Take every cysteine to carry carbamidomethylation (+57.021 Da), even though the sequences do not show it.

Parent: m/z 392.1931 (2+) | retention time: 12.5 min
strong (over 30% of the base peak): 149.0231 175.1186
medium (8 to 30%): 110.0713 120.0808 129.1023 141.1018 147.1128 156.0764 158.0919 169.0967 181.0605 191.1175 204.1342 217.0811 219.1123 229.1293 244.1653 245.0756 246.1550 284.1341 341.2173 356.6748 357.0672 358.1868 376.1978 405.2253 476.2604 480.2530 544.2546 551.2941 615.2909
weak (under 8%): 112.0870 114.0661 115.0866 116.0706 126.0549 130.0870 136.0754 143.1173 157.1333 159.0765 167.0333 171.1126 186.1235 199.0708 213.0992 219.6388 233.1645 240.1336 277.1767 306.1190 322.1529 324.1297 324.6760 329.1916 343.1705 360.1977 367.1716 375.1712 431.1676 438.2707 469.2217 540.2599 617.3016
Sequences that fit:
1. APALM(ox)AGH | 0.50
2. APAIM(ox)AGH | 0.50
The sequence fits with Ile and with Leu.
Neutral mass: 782.372 Da
Identified fragments, taking the likeliest candidate: 110.07: imm(H), 141.10: a2, 156.08: y1, 169.10: b2, 213.10: y2, 240.13: b3, 284.13: y3, 324.68: y7-CH4SO 2+, 356.67: y7 2+, 367.17: y4-CH4SO, 431.17: y4, 480.25: y5-CH4SO, 544.25: y5, 551.29: y6-CH4SO, 615.29: y6

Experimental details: The peptides come from proteins digested with trypsin. Spectra from Q Exactive, fragmentation method HCD.